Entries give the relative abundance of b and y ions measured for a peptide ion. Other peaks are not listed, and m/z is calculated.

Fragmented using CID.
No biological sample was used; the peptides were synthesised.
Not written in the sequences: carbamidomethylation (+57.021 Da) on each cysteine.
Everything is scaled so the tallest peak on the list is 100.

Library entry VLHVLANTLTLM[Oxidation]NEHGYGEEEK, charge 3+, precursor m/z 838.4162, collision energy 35
BEGIN PEAKS
- 276.16(2%) (y2)
- 317.21(1%) (b6++)
- 350.22(18%) (b3)
- 374.23(1%) (b7++)
- 405.20(2%) (y3)
- 406.18(1%) (y7++)
- 449.29(12%) (b4)
- 474.71(1%) (y8++)
- 481.30(2%) (b9++)
- 531.82(1%) (b10++)
- 534.24(3%) (y4)
- 539.23(2%) (y9++)
- 562.37(11%) (b5)
- 588.36(1%) (b11++)
- 591.26(5%) (y5)
- 596.25(3%) (y10++)
- 633.41(10%) (b6)
- 669.77(1%) (y11++)
- 718.90(1%) (b13++)
- 726.31(6%) (y12++)
- 747.45(3%) (b7)
- 754.33(5%) (y6)
- 783.42(1%) (b14++)
- 811.35(24%) (y7)
- 848.50(1%) (b8)
- 851.95(3%) (b15++)
- 880.46(1%) (b16++)
- 883.90(2%) (y15++)
- 940.92(11%) (y16++)
- 948.41(4%) (y8)
- 961.58(3%) (b9)
- 961.99(3%) (b17++)
- 976.44(43%) (y17++)
- 990.50(4%) (b18++)
- 1032.98(100%) (y18++)
- 1055.03(4%) (b19++)
- 1062.63(2%) (b10)
- 1077.45(3%) (y9)
- 1082.52(70%) (y19++)
- 1119.55(9%) (b20++)
- 1175.71(2%) (b11)
- 1184.07(2%) (b21++)
- 1191.49(3%) (y10)
- 1207.59(2%) (y21++)
- 1322.75(2%) (b12)
- 1338.53(3%) (y11)
- 1436.79(1%) (b13)
- 1451.61(2%) (y12)
- 1552.66(2%) (y13)
- 1565.84(1%) (b14)
- 1665.74(1%) (y14)
END PEAKS

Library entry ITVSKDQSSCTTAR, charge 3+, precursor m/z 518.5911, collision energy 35
BEGIN PEAKS
- 174.11(1%) (y3++)
- 175.12(1%) (y1)
- 215.14(15%) (b2)
- 224.63(1%) (y4++)
- 246.16(1%) (y2)
- 304.64(1%) (y5++)
- 314.21(1%) (b3)
- 347.20(2%) (y3)
- 348.16(2%) (y6++)
- 386.71(1%) (b7++)
- 391.68(1%) (y7++)
- 401.24(2%) (b4)
- 430.23(2%) (b8++)
- 448.25(5%) (y4)
- 455.71(1%) (y8++)
- 473.75(2%) (b9++)
- 513.22(1%) (y9++)
- 529.33(1%) (b5)
- 553.76(1%) (b10++)
- 577.27(6%) (y10++)
- 604.28(1%) (b11++)
- 608.28(7%) (y5)
- 620.78(20%) (y11++)
- 644.36(1%) (b6)
- 654.81(1%) (b12++)
- 670.32(100%) (y12++)
- 690.33(1%) (b13++)
- 695.31(3%) (y6)
- 720.84(40%) (y13++)
- 772.42(1%) (b7)
- 782.35(1%) (y7)
- 859.45(1%) (b8)
- 910.40(1%) (y8)
- 946.48(1%) (b9)
- 1025.43(1%) (y9)
- 1106.51(1%) (b10)
- 1153.53(1%) (y10)
- 1240.56(1%) (y11)
END PEAKS

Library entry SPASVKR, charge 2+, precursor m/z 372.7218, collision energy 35
BEGIN PEAKS
- 175.12(24%) (y1)
- 185.09(22%) (b2)
- 245.16(5%) (y4++)
- 256.13(19%) (b3)
- 280.68(34%) (y5++)
- 303.21(10%) (y2)
- 329.21(100%) (y6++)
- 343.16(11%) (b4)
- 402.28(16%) (y3)
- 442.23(5%) (b5)
- 489.31(60%) (y4)
- 560.35(68%) (y5)
- 570.32(4%) (b6)
- 657.40(3%) (y6)
END PEAKS

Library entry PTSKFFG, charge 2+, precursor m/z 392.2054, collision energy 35
BEGIN PEAKS
- 199.11(26%) (b2)
- 207.62(1%) (b4++)
- 223.11(16%) (y2)
- 249.64(1%) (y4++)
- 281.16(2%) (b5++)
- 286.14(1%) (b3)
- 343.68(1%) (y6++)
- 354.69(54%) (b6++)
- 370.18(7%) (y3)
- 414.23(7%) (b4)
- 498.27(4%) (y4)
- 561.30(12%) (b5)
- 585.30(100%) (y5)
- 686.35(59%) (y6)
- 708.37(3%) (b6)
END PEAKS

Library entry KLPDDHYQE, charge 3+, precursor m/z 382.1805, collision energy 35
BEGIN PEAKS
- 148.06(21%) (y1)
- 170.12(1%) (b3++)
- 227.64(8%) (b4++)
- 242.19(6%) (b2)
- 276.12(1%) (y2)
- 285.15(4%) (b5++)
- 288.62(2%) (y4++)
- 339.24(3%) (b3)
- 346.14(5%) (y5++)
- 353.68(8%) (b6++)
- 435.21(34%) (b7++)
- 439.18(1%) (y3)
- 452.18(6%) (y7++)
- 454.27(4%) (b4)
- 499.24(100%) (b8++)
- 508.72(5%) (y8++)
- 569.29(1%) (b5)
- 576.24(1%) (y4)
- 691.27(1%) (y5)
- 706.35(1%) (b6)
- 806.30(1%) (y6)
- 869.42(1%) (b7)
END PEAKS